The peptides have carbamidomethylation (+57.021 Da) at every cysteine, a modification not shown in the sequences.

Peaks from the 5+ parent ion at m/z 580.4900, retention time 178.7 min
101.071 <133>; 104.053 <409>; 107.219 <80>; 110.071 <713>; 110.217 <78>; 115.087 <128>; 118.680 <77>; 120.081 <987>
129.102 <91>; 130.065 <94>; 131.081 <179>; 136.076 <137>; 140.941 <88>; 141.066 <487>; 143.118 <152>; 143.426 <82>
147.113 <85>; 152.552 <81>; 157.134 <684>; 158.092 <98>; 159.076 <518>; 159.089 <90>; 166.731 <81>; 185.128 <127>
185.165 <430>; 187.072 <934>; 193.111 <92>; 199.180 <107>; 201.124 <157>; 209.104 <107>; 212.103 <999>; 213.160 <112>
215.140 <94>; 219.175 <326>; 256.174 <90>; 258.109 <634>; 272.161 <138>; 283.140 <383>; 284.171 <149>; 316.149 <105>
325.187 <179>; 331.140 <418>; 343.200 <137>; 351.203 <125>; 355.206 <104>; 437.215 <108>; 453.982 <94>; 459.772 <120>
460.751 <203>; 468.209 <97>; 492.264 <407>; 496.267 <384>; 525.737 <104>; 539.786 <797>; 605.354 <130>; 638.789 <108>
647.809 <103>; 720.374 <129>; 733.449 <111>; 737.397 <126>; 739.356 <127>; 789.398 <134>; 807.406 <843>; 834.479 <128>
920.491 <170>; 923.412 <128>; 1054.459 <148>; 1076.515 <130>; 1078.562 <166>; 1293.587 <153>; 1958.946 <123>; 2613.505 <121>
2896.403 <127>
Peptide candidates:
1. ADALTNAVAHVDDMPNALSALSDLHAHK selected as M+1, probability 80%
2. ADALTN[Deamidated]AVAHVDDMPNALSALSDLHAHK, probability 10%
Taxon: Homo sapiens
Interpreted peaks (best match):
immonium M 104.053
immonium H 110.071
y1-H2O 129.102
y1 147.113
internal-AL-CO 157.134
a2 159.076
internal-AL 185.128
b2 187.072
internal-LS 201.124
internal-AH 209.104
internal-PN 212.103
internal-LT 215.140
b3 258.109
internal-ALS 272.161
internal-PNA 283.140
y2 284.171
internal-LSD 316.149
internal-ALSA 343.200
y3 355.206
internal-DLHA 437.215
y8^2 460.751
y4 492.264
y9^2 496.267
y10^2 539.786
y5 605.354
b13-NH3^2 638.789
y6 720.374
y14^2 737.397
b8-NH3 739.356
y7-H2O 789.398
y7 807.406
y8 920.491
y10 1078.562
b13 1293.587

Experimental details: Species sampled: Homo sapiens. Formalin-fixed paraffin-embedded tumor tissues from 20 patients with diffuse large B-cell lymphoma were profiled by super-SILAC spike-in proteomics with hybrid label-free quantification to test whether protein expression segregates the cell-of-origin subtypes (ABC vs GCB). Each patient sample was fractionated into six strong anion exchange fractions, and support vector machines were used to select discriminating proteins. Conditions of this sample: material: formalin-fixed paraffin-embedded tumor tissue; clinical group: diffuse large B-cell lymphoma; mixed: patient tumor and super-SILAC cell line standard; extract: tryptic peptides, strong anion exchange fractionation. MS/MS fragmentation: HCD.